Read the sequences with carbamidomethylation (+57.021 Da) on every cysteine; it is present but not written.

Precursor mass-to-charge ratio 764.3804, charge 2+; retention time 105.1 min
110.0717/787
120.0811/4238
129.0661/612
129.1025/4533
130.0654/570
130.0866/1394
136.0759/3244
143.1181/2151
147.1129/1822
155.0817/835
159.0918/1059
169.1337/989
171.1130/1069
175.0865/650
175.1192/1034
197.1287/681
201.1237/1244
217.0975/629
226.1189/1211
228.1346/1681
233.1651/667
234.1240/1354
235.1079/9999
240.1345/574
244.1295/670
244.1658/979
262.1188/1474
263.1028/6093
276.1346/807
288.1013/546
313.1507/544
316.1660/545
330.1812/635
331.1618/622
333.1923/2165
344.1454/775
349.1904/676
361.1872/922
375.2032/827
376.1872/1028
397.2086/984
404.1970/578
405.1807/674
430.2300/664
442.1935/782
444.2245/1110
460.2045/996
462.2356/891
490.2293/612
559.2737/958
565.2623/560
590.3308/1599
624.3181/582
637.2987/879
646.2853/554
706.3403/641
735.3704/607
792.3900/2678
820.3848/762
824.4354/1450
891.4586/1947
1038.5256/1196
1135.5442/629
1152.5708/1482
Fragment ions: [(147.1129, "y1"), (333.1923, "y2"), (462.2356, "y3"), (590.3308, "y4"), (792.3900, "y6"), (891.4586, "y7"), (1038.5256, "y8"), (1152.5708, "y9"), (263.1028, "b2"), (376.1872, "b3"), (490.2293, "b4"), (637.2987, "b5"), (129.1025, "y1-H2O"), (130.0866, "y1-NH3"), (316.1660, "y2-NH3"), (444.2245, "y3-H2O"), (1135.5442, "y9-NH3"), (235.1079, "a2"), (228.1346, "int(IN)"), (234.1240, "int(NF-CO)"), (244.1295, "int(DK)"), (262.1188, "int(NF)"), (313.1507, "int(SDK-H2O)"), (331.1618, "int(SDK)"), (361.1872, "int(NFV)"), (375.2032, "int(FIN)"), (430.2300, "int(VSDK)"), (460.2045, "int(SDKE)"), (120.0811, "imm. F"), (159.0918, "imm. W")]
Match: DFINFVSDKEWK (confidence 0.99)
Precursor mass error: +3.7 ppm
Backbone bonds with an ion: 9 of 11
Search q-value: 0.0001
Protein match: Thioredoxin-related transmembrane protein 1 (Tmx1, Q8VBT0)
Measured neutral mass: 1526.746 Da

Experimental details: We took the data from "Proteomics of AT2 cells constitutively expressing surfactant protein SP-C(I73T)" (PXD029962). Sample: Mus musculus. The sample: strain: C57BL/6J; material: isolated lung alveolar type 2 cells; genotype: wild type (WT/CreERT). Cleaved with trypsin. The spectra come from Q Exactive HF, and fragmentation was by HCD.